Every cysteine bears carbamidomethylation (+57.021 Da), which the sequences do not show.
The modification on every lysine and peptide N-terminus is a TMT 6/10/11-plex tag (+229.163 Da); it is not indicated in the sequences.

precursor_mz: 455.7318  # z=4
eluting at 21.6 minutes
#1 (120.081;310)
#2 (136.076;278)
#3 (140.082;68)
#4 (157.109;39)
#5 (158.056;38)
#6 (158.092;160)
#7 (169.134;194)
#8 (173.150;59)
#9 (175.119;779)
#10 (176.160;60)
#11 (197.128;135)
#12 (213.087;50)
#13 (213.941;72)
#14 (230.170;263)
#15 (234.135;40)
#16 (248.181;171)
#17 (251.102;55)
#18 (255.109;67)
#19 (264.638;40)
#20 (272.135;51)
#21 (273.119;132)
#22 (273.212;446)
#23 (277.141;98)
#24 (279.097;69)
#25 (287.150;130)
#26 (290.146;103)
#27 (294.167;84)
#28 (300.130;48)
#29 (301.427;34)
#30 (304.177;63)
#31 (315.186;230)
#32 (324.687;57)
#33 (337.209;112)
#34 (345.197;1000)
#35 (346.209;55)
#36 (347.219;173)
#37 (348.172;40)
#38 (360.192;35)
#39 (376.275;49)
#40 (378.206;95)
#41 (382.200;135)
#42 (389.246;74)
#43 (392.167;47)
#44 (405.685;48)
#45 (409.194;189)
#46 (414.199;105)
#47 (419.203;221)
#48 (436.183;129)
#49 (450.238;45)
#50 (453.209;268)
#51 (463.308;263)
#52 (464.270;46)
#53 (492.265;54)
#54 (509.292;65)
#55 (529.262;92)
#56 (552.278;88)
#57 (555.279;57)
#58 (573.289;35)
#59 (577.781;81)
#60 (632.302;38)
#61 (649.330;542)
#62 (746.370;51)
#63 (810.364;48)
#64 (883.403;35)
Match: DFRDHRDPVYDR [99%]
Mods: only the fixed ones; Formula: C76[13C]4H119N24[15N]O24; Monoisotopic mass: 1818.8964 Da; Intensity explained: 66%; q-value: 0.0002; Protein match: Nuclear receptor coactivator 5 (Ncoa5, Q91W39); Location: 98-109
Identified fragments:
- immonium F, 120.081
- immonium Y, 136.076
- y1-H2O, 157.109
- y1-NH3, 158.092
- int(PV-CO), 169.134
- y1, 175.119
- int(PV), 197.128
- int(DP), 213.087
- cleaved tag, 230.170
- int(YD-CO), 251.102
- y2-H2O, 272.135
- y2-NH3, 273.119
- int(YD), 279.097
- y2, 290.146
- int(HR), 294.167
- int(FR), 304.177
- b3++, 324.687
- b1, 345.197
- int(PVY), 360.192
- b4++, 382.200
- int(RDH), 409.194
- int(FRD), 419.203
- y3-NH3, 436.183
- y3, 453.209
- a2, 464.270
- b2, 492.265
- y8++, 529.262
- y4, 552.278
- b7-NH3++, 577.781
- y5-NH3, 632.302
- y5, 649.330
- b4-NH3, 746.370

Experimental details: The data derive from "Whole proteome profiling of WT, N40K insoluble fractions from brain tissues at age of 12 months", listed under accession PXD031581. Species sampled: Mus musculus. Sample conditions: run type: fraction series; material: hippocampus; time: 12 months of age; extract: RIPA-insoluble fraction (8 M urea, 2% SDS); tmt mix: wild type and N40K transgenic; fraction: 28. The proteins were cleaved with trypsin. The instrument in this experiment was Q Exactive HF; ions were fragmented by HCD.